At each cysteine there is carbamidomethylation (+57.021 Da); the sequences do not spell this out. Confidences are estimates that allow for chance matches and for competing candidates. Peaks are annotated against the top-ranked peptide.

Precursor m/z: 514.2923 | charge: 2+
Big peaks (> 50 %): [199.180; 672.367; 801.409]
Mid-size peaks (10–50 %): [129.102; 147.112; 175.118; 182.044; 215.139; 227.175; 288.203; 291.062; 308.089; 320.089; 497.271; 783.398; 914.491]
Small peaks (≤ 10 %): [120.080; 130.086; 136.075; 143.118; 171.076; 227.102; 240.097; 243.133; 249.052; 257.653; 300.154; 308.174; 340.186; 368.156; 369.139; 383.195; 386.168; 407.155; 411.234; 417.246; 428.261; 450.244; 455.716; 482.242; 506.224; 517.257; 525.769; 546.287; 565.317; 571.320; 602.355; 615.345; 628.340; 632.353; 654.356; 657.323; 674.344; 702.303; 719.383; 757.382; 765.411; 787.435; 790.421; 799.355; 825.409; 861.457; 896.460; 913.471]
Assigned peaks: 175.12 y1; 288.20 y2; 417.25 y3; 257.65 y4²⁺; 615.35 y5; 308.17 y5²⁺; 672.37 y6; 801.41 y7; 914.49 y8; 227.18 b2; 497.27 y4-NH3; 654.36 y6-H2O; 783.40 y7-H2O; 199.18 a2; 215.14 int. LE-CO; 227.10 int. PE; 243.13 int. LE; 300.15 int. LEG; 340.19 int. PEI
Peptide call: LLEGTPEIR - 99%
Mods: none
Molecular formula: C45H78N12O15
Theoretical neutral mass: 1026.5710 Da
Bonds covered: 8 of 8
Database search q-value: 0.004
Observed mass: 1026.570 Da

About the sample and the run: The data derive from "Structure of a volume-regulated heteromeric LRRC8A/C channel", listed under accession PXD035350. The study covers Homo sapiens and Mus musculus. enzyme=trypsin. For these measurements the instrument was Orbitrap Exploris 480.